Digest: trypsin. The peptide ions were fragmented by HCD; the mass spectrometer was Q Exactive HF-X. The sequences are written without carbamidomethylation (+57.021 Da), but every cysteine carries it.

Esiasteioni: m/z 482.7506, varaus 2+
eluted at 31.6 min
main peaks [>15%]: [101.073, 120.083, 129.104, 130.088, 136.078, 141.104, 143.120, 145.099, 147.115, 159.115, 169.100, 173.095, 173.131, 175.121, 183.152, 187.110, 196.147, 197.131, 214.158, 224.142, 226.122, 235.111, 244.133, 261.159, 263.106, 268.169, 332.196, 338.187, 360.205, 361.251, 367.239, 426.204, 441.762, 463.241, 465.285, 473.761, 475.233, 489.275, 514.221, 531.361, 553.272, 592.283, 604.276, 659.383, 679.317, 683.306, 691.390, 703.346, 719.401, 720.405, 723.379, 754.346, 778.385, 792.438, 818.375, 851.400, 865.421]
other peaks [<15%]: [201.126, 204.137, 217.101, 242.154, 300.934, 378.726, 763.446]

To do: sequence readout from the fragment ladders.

For the precursor at m/z 482.7506 in charge state 2+, the neutral mass is 963.487 Da.

Take water plus a proton (19.018) as the start and read the y series from the C-terminus:
y1 147.115: +128.097 = K
y2 261.159: +114.044 = N
y3 332.196: +71.037 = A
y4 463.241: +131.045 = M
y5 592.283: +129.042 = E
y6 679.317: +87.034 = S
y7 778.385: +99.068 = V
y8 865.421: +87.036 = S
From the last y ion to the whole peptide (MH+): 99.07 = V

b series, N-terminal residue first, counted from a proton (1.007):
b2 187.110: +186.103 = a gap (could be S + V, in either order)
b 818.375: +631.265 = a gap, left open
From the end of the b ladder to the whole peptide (MH+, less water): 128.11 = K

The sequence assigned to this spectrum is VSVSEMANK, and its computed mass is 963.470 Da.

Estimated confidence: near certain
Labelled peaks: y1 (147.115), y2 (261.159), y3 (332.196), y4 (463.241), y5 (592.283), y6 (679.317), y7 (778.385), y8 (865.421), b2 (187.110), b8 (818.375), y1-H2O (129.104), y1-NH3 (130.088), y2-NH3 (244.133), b2-H2O (169.100), b3-H2O (268.169), a2 (159.115)